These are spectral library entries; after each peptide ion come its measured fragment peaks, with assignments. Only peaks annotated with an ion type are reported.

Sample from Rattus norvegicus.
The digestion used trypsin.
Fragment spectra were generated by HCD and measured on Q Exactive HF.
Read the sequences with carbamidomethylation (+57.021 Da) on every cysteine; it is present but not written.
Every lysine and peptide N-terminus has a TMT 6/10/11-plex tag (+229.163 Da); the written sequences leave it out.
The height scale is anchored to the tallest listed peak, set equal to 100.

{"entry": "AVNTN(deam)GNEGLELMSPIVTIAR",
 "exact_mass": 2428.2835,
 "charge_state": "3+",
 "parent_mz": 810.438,
 "mz": [102.056, 175.119, 230.171, 246.157, 300.157, 301.116, 310.214, 385.251, 400.276, 460.293, 514.322, 559.360, 615.371, 769.495, 787.417, 856.526, 901.459, 987.569, 1030.505, 1070.502, 1087.520, 1100.660, 1200.612, 1229.700, 1329.653, 1399.808],
 "ab": [14, 11, 40, 8, 10, 10, 11, 10, 21, 20, 22, 12, 21, 80, 26, 100, 20, 75, 26, 10, 62, 39, 11, 30, 27, 7],
 "assignment": ["imm(E)", "y1", "cleaved tag", "y2", "int. EGL", "int. GNE", "int. PIV", "y7++", "b2", "y4", "b3", "y5", "b4", "y7", "b6", "y8", "b7", "y9", "b8", "b9-NH3", "b9", "y10", "b10", "y11", "b11", "y13"]}
Chance of being right: 98%

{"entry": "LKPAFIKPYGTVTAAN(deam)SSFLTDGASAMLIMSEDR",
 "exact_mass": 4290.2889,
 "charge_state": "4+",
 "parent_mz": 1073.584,
 "mz": [120.081, 175.119, 207.113, 215.139, 230.170, 235.108, 274.105, 290.146, 350.760, 419.187, 506.221, 637.262, 668.426, 700.516, 702.111, 725.789, 743.512, 749.471, 750.344, 787.812, 816.823, 845.834, 863.432, 894.864, 895.192, 932.555, 952.607, 966.224, 994.468, 1002.139, 1004.572, 1023.585, 1047.258, 1052.668, 1065.510, 1069.312, 1079.173, 1088.184, 1123.707, 1152.541, 1181.226, 1223.577, 1259.244, 1268.251, 1280.600, 1332.769, 1341.781, 1395.624, 1398.318, 1478.660, 1496.679, 1609.762],
 "ab": [48, 30, 6, 7, 12, 8, 11, 20, 9, 10, 46, 77, 9, 16, 15, 25, 67, 38, 68, 36, 32, 28, 57, 14, 32, 24, 17, 7, 67, 32, 13, 28, 10, 35, 53, 6, 9, 38, 72, 100, 30, 26, 18, 31, 55, 11, 38, 46, 27, 7, 61, 19],
 "assignment": ["imm(F)", "y1", "int. SF-CO", "int. LT", "cleaved tag", "int. SF", "int. AN(deam)S", "y2", "b2++", "y3", "y4", "y5", "b12+++", "b2", "b13+++", "b14+++", "b7++", "b15+++", "y6", "b16+++", "b17+++", "b18+++", "y7", "b19+++", "b19+++ iso1", "b20+++", "b11++", "b21+++", "y8", "b12++", "b22+++", "b23+++", "b24+++", "b13++", "y9", "precursor-NH3++++", "b14-H2O++", "b14++", "b15++", "y10", "b16++", "y11", "b18-H2O++", "b18++", "y12", "b19-H2O++", "b19++", "y13", "b20++", "y14-H2O", "y14", "y15"]}
Chance of being right: 95%